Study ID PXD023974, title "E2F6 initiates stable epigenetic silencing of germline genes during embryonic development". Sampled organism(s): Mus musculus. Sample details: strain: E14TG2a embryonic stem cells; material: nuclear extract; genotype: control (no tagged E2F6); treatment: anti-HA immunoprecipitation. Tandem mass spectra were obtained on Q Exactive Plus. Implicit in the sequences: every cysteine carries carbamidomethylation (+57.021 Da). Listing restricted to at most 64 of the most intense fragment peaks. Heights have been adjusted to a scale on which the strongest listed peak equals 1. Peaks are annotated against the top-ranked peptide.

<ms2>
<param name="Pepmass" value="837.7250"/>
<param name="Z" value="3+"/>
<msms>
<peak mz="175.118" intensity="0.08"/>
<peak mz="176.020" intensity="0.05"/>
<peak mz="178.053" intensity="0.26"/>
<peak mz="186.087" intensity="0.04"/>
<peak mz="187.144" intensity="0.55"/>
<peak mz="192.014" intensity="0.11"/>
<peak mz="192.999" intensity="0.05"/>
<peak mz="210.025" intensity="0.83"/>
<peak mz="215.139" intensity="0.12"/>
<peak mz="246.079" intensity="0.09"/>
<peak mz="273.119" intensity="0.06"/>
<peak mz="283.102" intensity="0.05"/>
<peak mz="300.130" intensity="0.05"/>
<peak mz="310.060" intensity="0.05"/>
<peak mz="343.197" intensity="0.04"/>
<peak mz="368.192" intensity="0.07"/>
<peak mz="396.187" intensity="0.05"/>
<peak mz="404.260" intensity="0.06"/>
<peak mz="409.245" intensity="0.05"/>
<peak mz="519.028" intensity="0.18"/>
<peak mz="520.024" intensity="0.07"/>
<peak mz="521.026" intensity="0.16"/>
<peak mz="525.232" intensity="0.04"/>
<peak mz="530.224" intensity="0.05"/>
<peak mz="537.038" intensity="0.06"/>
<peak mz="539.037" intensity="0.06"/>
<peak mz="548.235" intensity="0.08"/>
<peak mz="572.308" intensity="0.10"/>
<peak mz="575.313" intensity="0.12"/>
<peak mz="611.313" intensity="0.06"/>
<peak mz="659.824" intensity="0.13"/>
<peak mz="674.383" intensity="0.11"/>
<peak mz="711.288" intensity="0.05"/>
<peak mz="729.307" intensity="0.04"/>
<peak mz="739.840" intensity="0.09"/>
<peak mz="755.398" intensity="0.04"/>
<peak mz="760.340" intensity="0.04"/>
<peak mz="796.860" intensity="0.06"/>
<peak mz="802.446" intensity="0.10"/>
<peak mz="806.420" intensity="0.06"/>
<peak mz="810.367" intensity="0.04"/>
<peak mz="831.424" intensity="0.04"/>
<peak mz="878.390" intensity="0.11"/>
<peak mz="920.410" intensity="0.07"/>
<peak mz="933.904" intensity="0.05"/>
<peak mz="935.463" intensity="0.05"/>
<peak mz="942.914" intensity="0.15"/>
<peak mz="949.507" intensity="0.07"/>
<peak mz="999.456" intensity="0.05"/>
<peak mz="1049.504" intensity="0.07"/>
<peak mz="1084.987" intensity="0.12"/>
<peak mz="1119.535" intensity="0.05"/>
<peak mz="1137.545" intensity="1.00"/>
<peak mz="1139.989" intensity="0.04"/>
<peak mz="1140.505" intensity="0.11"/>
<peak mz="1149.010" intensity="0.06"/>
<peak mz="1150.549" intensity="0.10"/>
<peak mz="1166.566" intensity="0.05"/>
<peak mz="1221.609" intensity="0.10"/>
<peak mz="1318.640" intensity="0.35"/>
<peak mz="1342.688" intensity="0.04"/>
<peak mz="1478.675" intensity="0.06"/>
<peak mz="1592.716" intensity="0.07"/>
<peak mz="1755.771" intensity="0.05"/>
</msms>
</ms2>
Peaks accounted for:
y1	175.118
a2	187.144
b2	215.139
internal-QGN	300.130
b3	343.197
y3	404.260
y11^2	659.824
y12^2	739.840
y13^2	796.860
y6	806.420
y14^2	878.390
y15-18^2	933.904
y7	935.463
y15^2	942.914
y16^2	999.456
y8	1049.504
y18^2	1084.987
y19-17^2	1140.505
y19^2	1149.010
y9	1150.549
y11	1318.640
y12	1478.675
y13	1592.716
y14	1755.771
Matches:
- TIQGNIEYNCPATNECEITKR, probability 99%
Formula: C103H167N31O38S2
Calculated mass: 2510.1530 Da
Precursor error: +0.1 ppm
Share of listed intensity explained: 36%
Bonds covered: 14 of 20
Organism: Mus musculus
Observed mass: 2510.153 Da